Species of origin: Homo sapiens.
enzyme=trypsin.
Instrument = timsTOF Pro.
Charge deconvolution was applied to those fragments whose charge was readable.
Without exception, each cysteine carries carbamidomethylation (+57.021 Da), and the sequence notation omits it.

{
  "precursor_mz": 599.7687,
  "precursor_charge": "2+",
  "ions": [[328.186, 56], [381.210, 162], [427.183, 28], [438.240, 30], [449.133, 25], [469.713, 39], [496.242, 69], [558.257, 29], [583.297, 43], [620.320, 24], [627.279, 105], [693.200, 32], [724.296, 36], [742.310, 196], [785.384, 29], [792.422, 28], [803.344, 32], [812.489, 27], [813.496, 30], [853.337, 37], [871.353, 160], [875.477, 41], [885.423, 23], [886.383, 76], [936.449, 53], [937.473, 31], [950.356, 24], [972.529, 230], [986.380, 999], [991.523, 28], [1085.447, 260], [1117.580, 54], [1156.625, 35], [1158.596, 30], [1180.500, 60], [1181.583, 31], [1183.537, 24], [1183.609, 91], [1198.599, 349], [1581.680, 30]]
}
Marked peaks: 986.380 (y8), 1085.447 (y9), 742.310 (y6), 381.210 (y3), 871.353 (y7), 627.279 (y5), 496.242 (y4), 328.186 (b3), 853.337 (y7-H2O), 724.296 (y6-H2O), 449.133 (DMN(+0.98)S internal)
Candidate: LVDEDMN(+0.98)SFK [very high]
Calculated monoisotopic mass: 1197.5224 Da; Precursor error: +0.4 ppm; Intensity explained: 57%; Cleavages seen: 7 of 9; Source protein: Inter-alpha-trypsin inhibitor heavy chain H3 (ITIH3, Q06033); Species: Homo sapiens; Measured neutral mass: 1197.523 Da; Residues whose order the peaks leave open: S8-K10